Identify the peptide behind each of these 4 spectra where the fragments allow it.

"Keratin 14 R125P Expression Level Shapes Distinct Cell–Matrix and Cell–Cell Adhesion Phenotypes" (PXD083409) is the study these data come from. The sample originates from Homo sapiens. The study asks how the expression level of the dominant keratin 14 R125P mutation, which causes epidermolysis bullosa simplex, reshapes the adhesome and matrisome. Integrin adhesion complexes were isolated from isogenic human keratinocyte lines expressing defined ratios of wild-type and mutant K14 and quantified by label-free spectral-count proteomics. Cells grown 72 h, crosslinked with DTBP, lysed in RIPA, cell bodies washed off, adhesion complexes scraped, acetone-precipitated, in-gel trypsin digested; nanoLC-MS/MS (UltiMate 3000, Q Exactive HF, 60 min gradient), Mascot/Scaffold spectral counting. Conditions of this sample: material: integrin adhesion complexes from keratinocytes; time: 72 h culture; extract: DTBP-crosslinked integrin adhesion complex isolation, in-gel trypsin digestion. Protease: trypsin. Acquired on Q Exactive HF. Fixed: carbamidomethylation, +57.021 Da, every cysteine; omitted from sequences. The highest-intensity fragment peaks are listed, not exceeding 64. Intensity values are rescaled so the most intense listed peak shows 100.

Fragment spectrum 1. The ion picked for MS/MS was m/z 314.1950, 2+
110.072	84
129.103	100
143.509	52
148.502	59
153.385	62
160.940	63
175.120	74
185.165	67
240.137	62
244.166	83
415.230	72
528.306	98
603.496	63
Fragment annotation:
m/z 129.103: a2
m/z 528.306: y6
m/z 244.166: y2
Assignment: VGGLGPK 65%

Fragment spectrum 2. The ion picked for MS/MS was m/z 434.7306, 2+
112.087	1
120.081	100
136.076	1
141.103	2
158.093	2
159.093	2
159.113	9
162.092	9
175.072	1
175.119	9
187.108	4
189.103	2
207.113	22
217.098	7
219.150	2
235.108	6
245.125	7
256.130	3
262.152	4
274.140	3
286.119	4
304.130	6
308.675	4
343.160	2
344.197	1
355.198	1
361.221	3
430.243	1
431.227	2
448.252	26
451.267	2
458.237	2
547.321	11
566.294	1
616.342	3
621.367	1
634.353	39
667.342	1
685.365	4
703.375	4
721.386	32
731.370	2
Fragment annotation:
m/z 120.081: imm F
m/z 634.353: y6
m/z 721.386: y7
m/z 207.113: a2
m/z 547.321: y5
m/z 175.119: y1
m/z 217.098: b2-H2O
m/z 235.108: b2
m/z 304.130: b3-H2O
m/z 703.375: y7-H2O
m/z 308.675: y6-H2O^2+
m/z 616.342: y6-H2O
m/z 158.093: y1-NH3
m/z 112.087: imm R-NH3
m/z 175.072: internal SS
Assignment: FSSSIATR 80%

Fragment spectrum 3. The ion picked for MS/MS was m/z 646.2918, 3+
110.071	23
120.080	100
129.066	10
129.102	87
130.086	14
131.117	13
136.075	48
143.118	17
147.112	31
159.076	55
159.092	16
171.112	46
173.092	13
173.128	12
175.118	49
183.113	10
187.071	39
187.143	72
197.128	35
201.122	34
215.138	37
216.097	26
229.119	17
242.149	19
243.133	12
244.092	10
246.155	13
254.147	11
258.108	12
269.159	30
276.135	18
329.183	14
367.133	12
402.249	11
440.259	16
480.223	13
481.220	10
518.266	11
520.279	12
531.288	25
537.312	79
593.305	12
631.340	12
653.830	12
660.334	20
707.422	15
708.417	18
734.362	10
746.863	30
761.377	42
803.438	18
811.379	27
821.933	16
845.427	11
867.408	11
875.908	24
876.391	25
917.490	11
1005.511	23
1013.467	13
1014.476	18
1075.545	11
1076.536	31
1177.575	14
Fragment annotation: none made
Assignment: no confident match

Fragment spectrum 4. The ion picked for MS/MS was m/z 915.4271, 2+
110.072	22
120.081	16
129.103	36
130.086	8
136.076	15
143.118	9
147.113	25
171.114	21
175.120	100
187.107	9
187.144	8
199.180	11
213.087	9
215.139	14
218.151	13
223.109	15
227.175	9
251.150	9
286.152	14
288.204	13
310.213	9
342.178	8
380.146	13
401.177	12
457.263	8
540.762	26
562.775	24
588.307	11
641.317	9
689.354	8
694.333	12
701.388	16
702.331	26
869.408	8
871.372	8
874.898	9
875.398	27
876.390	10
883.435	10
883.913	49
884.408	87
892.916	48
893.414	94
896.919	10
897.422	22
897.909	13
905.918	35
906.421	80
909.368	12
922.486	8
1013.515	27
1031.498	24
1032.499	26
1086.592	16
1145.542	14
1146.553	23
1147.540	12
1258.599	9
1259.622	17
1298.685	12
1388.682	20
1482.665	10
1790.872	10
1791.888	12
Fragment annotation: none made
Assignment: unidentified